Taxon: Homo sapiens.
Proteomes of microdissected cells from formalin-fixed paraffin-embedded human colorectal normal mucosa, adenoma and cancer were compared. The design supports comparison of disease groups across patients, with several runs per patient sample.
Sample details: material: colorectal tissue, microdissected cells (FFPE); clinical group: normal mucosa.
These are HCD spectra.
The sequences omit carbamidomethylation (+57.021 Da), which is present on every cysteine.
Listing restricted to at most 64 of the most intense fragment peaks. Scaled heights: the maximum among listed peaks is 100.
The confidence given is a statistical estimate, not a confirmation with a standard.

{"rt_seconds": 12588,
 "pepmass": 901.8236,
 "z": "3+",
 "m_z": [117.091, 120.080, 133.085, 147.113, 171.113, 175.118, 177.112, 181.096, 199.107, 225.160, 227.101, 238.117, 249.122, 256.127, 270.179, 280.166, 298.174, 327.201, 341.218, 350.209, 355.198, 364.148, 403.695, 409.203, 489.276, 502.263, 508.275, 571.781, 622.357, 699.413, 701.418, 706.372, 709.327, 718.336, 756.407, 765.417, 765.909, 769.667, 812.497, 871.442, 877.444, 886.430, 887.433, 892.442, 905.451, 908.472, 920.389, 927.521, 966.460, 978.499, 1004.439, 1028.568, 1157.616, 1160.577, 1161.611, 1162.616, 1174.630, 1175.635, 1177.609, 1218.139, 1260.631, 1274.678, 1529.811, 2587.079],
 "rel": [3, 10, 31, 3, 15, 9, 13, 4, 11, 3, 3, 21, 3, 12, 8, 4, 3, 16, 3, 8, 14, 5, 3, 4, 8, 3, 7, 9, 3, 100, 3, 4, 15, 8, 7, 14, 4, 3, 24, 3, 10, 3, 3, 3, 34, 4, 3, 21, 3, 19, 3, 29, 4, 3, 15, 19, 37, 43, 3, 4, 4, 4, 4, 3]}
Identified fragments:
mz,ion
175.12,y(1) +R
489.28,y(4) +SNI
699.41,y(6) +PI
350.21,y(6) 2+
812.50,y(7) +I
927.52,y(8) +D
1028.57,y(9) +T
1175.64,y(10) +F
1529.81,y(14)
765.42,y(14) 2+
171.11,b(2) +AV
270.18,b(3) +V
622.36,b(7)
978.50,b(11)
1174.63,b(13) +PV
1157.62,y(10)-H2O
756.41,y(14)-H2O 2+
181.10,internal-PT-H2O
199.11,internal-PT
238.12,internal-PTG-H2O
249.12,internal-FT
256.13,internal-PTG
280.17,internal-VPT-H2O
298.17,internal-VPT
355.20,internal-VPTG
364.15,internal-FTD
502.26,internal-PTGVF
120.08,imm(F)
Plausible peptides:
- AVVPPTGPGMAPVPTGVFTDIPISNIR [90%]
Modified residues: none; Calculated monoisotopic mass: 2702.4466 Da; Precursor error: +0.9 ppm; Share of listed intensity explained: 63%; Cleavages seen: 12 of 26; Protein: Dihydrolipoyllysine-residue acetyltransferase component of pyruvate dehydrogenase complex, mitochondrial (DLAT, P10515); Residues: 403-429; Protein's organism: Homo sapiens; Precursor neutral mass: 2702.449 Da; Order not shown by the fragments: A1-V2, P4-G7, P8-A11, P12-V13, P14-V17, P22-I23, S24-I26